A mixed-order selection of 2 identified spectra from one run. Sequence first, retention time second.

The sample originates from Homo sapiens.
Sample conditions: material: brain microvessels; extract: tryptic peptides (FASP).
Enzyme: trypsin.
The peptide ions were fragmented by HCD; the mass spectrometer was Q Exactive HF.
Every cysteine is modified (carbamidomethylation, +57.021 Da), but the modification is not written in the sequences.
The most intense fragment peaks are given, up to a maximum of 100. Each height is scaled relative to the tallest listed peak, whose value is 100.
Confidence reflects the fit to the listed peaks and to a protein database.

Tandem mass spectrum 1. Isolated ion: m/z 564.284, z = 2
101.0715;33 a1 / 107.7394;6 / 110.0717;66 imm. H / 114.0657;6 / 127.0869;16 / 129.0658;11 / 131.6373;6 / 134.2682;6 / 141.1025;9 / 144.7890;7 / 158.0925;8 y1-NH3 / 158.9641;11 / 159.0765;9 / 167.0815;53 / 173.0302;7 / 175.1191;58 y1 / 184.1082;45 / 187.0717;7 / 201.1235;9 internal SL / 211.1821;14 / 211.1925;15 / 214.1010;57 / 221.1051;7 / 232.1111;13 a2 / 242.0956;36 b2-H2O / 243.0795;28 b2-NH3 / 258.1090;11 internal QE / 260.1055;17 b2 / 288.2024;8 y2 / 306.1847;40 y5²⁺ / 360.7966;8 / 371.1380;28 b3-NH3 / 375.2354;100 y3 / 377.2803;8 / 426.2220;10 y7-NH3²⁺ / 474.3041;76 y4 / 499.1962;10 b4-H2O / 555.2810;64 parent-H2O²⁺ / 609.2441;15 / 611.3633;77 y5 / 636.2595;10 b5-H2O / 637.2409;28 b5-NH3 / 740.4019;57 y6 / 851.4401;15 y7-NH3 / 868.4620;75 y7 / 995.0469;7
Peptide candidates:
1. QMQEHVSLR	almost certain, 99%
Eluted at 17.8 min

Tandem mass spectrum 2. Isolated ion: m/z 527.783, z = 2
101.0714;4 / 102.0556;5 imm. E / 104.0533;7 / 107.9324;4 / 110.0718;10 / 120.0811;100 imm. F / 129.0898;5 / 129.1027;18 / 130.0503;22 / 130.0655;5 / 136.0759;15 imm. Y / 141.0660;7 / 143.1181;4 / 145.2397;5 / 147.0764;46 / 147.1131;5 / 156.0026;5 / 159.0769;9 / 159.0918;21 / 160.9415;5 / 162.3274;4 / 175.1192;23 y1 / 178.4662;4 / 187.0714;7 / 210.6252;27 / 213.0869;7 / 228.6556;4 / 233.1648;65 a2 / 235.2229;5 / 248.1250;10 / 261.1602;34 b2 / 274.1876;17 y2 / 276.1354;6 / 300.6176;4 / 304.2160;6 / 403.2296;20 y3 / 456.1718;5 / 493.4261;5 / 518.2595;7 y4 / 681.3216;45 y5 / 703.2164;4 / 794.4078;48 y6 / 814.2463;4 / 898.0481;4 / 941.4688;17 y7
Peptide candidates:
1. IFIYDEVR	almost certain, 99%
Eluted at 81.8 min